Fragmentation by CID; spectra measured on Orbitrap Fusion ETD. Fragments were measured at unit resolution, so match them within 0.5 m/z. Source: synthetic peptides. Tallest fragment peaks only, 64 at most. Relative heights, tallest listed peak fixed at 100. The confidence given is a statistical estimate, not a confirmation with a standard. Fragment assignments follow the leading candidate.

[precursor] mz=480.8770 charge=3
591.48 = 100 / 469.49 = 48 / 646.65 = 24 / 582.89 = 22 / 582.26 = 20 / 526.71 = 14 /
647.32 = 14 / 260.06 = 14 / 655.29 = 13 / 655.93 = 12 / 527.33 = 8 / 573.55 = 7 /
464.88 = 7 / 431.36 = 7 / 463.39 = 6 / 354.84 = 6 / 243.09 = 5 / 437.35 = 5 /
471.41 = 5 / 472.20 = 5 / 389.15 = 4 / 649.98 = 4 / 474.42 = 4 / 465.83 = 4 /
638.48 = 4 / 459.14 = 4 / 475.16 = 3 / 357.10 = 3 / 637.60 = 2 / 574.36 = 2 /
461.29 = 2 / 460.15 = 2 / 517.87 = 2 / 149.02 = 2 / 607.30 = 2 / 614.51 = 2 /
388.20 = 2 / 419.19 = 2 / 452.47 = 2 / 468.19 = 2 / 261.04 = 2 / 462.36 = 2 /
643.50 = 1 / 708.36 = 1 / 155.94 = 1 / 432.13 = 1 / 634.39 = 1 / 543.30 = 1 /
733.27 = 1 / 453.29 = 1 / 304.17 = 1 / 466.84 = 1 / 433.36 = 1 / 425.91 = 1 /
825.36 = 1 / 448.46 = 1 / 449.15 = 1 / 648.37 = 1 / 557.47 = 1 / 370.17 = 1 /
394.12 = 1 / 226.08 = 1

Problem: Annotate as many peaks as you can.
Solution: 357.10 y3, 354.84 y6^2, 526.71 y9^2, 591.48 y10^2, 655.29 y11^2, 437.35 y11^3, 260.06 b2, 389.15 b3, 582.26 y10-18^2, 243.09 b2-17, 459.14 b4-17, 646.65 y11-18^2 or y11-17^2

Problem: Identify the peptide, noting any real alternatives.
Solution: MQESQETHISNH
Confidence in the match: 0.99

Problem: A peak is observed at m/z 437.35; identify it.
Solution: Identity of m/z 437.35: y11^3 - the last 11 residues (QESQETHISNH), charge 3+.